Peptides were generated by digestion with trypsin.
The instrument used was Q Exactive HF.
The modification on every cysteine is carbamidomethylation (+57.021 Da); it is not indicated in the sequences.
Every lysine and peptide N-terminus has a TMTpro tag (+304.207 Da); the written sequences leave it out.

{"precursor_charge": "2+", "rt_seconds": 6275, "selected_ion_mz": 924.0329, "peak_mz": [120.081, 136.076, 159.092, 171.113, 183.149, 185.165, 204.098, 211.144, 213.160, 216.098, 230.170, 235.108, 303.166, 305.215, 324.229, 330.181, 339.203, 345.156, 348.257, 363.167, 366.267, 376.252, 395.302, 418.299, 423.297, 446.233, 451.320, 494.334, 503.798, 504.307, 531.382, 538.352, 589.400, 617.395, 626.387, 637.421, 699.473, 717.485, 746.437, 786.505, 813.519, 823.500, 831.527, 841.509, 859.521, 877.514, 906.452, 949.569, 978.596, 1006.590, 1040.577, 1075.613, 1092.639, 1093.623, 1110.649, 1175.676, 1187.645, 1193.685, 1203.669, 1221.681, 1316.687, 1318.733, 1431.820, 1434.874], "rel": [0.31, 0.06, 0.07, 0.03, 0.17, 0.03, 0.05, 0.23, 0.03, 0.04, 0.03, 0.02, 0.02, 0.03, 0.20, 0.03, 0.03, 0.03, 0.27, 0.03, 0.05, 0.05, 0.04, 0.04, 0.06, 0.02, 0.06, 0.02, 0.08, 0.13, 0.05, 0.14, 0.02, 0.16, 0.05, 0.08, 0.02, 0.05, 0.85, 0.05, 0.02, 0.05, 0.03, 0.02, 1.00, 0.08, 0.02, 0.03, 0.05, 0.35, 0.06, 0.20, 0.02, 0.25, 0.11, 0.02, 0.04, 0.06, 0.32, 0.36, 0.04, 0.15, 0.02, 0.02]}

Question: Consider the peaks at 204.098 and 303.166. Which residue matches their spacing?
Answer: That is a gap of 99.068, so it matches valine (V) (residue mass 99.068).

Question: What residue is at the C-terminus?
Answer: That is asparagine (N).

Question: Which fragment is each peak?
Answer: {"204.098": "y2", "303.166": "y3", "626.387": "y6", "376.252": "b1", "504.307": "b2", "617.395": "b3", "746.437": "b4", "859.521": "b5", "1006.590": "b6", "1093.623": "b7", "1221.681": "b8", "1318.733": "b9", "1431.820": "b10", "841.509": "b5-H2O", "1075.613": "b7-H2O", "1203.669": "b8-H2O", "348.257": "a1", "589.400": "a3", "831.527": "a5", "978.596": "a6", "1193.685": "a8", "171.113": "int VA", "183.149": "int PL-CO", "185.165": "int LV-CO", "211.144": "int PL", "213.160": "int LV", "216.098": "int SQ", "235.108": "int FS", "324.229": "int PLL", "339.203": "int QPL", "345.156": "int FSQ-H2O", "363.167": "int FSQ", "423.297": "int PLLV", "494.334": "int PLLVA", "120.081": "imm. F", "305.215": "cleaved tag"}

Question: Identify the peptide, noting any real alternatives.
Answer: AQLELFSQPLLVAN
Confidence in the match: confident, 99%
Other contenders: none

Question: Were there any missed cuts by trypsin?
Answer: No missed cleavages.

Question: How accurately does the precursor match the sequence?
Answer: The calculated m/z equals 924.0335; accordingly, the error equals -0.7 ppm.

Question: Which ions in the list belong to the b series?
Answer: b1, b2, b3, b4, b5, b6, b7, b8, b9 and b10.